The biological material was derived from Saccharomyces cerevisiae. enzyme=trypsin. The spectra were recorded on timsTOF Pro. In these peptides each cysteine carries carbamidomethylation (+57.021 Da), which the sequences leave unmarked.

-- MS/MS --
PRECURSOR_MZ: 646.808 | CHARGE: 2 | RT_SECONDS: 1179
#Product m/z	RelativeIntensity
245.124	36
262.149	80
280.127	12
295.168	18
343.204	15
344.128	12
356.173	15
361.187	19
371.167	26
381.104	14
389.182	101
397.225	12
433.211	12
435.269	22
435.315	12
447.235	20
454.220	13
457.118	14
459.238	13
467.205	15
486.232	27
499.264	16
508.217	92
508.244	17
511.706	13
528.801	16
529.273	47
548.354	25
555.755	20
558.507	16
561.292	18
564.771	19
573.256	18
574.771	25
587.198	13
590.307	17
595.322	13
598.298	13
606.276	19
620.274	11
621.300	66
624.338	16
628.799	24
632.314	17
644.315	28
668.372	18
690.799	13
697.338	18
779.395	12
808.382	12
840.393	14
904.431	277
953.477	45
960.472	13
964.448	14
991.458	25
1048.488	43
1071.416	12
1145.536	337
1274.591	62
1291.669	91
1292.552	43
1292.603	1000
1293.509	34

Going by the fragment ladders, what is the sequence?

The precursor m/z of 646.808 at charge 2+ translates to a neutral mass of 1291.601 Da.

Start at 19.018 (water plus a proton) and follow the y series from the C-terminus:
y2 262.149: +243.131 = tentatively D + K, or R + S, order unknown
y4 508.217: +246.068 = tentatively D + M, order unknown
y5 621.300: +113.083 = L/I
y7 904.431: +283.131 = tentatively P + W, order unknown
y8 991.458: +87.027 = S
y9 1048.488: +57.030 = G
y10 1145.536: +97.048 = P
The whole peptide (MH+) lies 147.07 above the last y ion, matching F

b ions: N-terminus first, starting mass one proton (1.007):
b2 245.124: +244.117 = tentatively F + P, or L/I + M, order unknown
b4 389.182: +144.058 = tentatively G + S, order unknown
b5 486.232: +97.050 = P

Across the two ladders, b 486.232 to the complement of y 621.300: 186.08 = W

The steps fix FPGSPWL<246.068><243.131>, where a mass stands for residues that they leave open. L is written for L/I.

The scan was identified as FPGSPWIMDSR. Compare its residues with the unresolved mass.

MD accounts for the 246.068 gap (calc. 246.067).
SR accounts for the 243.131 gap (calc. 243.133).
Its calculated mass is 1291.602 Da, and the precursor gives 1291.601.

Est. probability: 99%
Ion assignments: 262.149 is y2 | 508.217 is y4 | 621.300 is y5 | 904.431 is y7 | 991.458 is y8 | 1048.488 is y9 | 1145.536 is y10 | 245.124 is b2 | 389.182 is b4 | 486.232 is b5 | 371.167 is b4-H2O | 361.187 is a4 | 1292.603 is p | 397.225 is internal-PWI